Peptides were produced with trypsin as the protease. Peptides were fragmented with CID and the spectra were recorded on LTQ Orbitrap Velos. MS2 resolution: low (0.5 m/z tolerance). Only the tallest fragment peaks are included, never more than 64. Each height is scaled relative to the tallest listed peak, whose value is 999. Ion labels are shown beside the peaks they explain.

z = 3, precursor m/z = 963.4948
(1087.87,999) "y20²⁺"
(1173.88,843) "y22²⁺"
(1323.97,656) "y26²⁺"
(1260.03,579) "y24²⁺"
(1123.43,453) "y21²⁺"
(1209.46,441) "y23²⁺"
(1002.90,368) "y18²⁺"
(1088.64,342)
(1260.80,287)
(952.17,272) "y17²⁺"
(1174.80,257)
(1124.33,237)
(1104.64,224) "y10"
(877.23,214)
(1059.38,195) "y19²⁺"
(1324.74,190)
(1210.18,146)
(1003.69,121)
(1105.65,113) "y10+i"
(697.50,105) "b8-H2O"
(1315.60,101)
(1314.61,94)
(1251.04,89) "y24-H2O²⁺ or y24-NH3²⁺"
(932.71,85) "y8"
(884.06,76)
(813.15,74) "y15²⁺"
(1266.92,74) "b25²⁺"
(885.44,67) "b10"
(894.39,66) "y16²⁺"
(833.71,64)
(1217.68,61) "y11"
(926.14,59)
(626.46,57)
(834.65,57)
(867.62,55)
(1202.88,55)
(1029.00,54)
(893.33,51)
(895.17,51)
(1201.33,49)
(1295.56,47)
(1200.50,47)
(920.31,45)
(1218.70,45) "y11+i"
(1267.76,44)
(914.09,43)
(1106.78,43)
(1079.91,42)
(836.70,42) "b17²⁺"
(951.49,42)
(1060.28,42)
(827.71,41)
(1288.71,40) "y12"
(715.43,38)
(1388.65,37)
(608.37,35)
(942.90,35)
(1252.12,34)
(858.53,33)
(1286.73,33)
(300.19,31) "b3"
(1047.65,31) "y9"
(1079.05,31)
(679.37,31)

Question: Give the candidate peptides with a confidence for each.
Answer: IEGATATAGITDYAQHALGDVTFVELPK
Match confidence: confident, 99%
Close rivals: n/a

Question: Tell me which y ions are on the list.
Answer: y8, y9, y10, y11, y12, y15, y16, y17, y18, y19, y20, y21, y22, y23, y24 and y26.

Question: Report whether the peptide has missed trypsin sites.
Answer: Missed cleavages: none.